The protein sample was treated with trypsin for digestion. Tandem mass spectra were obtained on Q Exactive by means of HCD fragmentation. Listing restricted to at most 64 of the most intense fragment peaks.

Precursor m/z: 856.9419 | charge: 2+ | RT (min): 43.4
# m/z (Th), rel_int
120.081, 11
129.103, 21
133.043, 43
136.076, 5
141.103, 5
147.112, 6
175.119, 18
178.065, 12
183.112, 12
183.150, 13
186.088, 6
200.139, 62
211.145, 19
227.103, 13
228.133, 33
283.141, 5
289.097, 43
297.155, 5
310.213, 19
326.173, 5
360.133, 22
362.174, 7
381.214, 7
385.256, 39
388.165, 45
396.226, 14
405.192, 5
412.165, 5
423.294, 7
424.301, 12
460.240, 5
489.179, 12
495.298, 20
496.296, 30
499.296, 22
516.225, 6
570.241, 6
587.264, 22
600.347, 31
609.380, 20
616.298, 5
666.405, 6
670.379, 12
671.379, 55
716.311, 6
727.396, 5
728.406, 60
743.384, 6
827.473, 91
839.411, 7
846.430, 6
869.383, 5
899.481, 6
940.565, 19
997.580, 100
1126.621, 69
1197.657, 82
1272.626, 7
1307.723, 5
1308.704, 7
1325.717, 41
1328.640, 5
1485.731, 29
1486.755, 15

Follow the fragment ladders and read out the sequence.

With a charge of 2+, the precursor at m/z 856.9419 amounts to 1711.869 Da as a neutral molecule.

From a start of water plus a proton (19.018), the y ions read from the C-terminal end:
y1 175.119: +156.101 = R
y3 385.256: +210.137 = a gap, perhaps L/I + P
y4 499.296: +114.040 = N
y5 600.347: +101.051 = T
y6 728.406: +128.059 = Q
y7 827.473: +99.067 = V
y8 940.565: +113.092 = L/I
y9 997.580: +57.015 = G
y10 1126.621: +129.041 = E
y11 1197.657: +71.036 = A
y12 1325.717: +128.060 = Q
What is left from the last y ion to MH+: 387.16 = residues not identified by this step

The b ladder begins at 1.007 (a proton) and is read from the N-terminus:
b2 228.133: +227.126 = a gap, perhaps A + R, or L/I + N, or Q + V
b3 388.165: +160.032 = C(+57.02)
b4 516.225: +128.060 = Q
b5 587.264: +71.039 = A
b6 716.311: +129.047 = E
b 1328.640: +612.329 = residues not identified by this step
From the end of the b ladder to the whole peptide (MH+, less water): 366.23 = residues not identified by this step

These steps get as far as [227.126 Da]C[Carbamidomethyl]QAEGLVQTN[210.137 Da]R, leaving the gaps open. L is written for L/I.

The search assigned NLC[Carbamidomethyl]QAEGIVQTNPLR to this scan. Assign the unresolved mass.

NL weighs 227.127, for the gap of 227.126.
PL weighs 210.137, for the gap of 210.137.
Its calculated mass is 1711.868 Da, and the precursor gives 1711.869.

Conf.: 0.99
Peak assignments:
133.043,imm(C(cam))
175.119,y1
183.150,int PL-CO
200.139,a2
211.145,int PL
228.133,b2
289.097,int C[Carbamidomethyl]Q
360.133,int C[Carbamidomethyl]QA
385.256,y3
388.165,b3
489.179,int C[Carbamidomethyl]QAE
499.296,y4
516.225,b4
570.241,b5-NH3
587.264,b5
600.347,y5
716.311,b6
728.406,y6
743.384,y13^2
827.473,y7
869.383,b8-NH3
940.565,y8
997.580,y9
1126.621,y10
1197.657,y11
1308.704,y12-NH3
1325.717,y12
1328.640,b12